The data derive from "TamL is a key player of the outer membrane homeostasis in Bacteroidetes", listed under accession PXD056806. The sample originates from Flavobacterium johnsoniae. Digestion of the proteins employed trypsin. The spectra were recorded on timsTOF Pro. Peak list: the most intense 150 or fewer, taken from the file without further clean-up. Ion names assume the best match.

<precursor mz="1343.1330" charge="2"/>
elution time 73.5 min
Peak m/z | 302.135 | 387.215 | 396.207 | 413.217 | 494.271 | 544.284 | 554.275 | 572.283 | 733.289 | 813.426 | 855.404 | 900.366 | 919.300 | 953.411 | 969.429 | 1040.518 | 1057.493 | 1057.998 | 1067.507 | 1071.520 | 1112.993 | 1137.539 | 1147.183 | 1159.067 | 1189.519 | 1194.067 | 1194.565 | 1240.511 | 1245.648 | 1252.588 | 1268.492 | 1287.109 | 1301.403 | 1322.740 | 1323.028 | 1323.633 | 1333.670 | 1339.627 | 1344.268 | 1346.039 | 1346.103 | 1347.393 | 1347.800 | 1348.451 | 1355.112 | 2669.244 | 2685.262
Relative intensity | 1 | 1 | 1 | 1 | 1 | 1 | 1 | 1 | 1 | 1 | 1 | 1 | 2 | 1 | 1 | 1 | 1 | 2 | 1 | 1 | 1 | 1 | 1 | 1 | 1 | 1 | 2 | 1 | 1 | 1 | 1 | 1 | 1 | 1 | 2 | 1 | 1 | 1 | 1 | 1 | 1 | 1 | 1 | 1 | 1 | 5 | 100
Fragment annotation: {"494.271": "y4", "813.426": "y7 +GVY", "1071.520": "y9 +EE", "1057.493": "y19++", "572.283": "b5", "855.404": "b8 +PAD", "969.429": "b9 +N", "1137.539": "b11 +PA", "396.207": "b3-H2O", "554.275": "b5-H2O", "544.284": "a5", "2685.262": "p", "1057.998": "y19++ 13C"}
Interpretation: NWLGTPADNPANVTYEEGVYVGYR
Confidence: low
Measured neutral mass: 2684.251 Da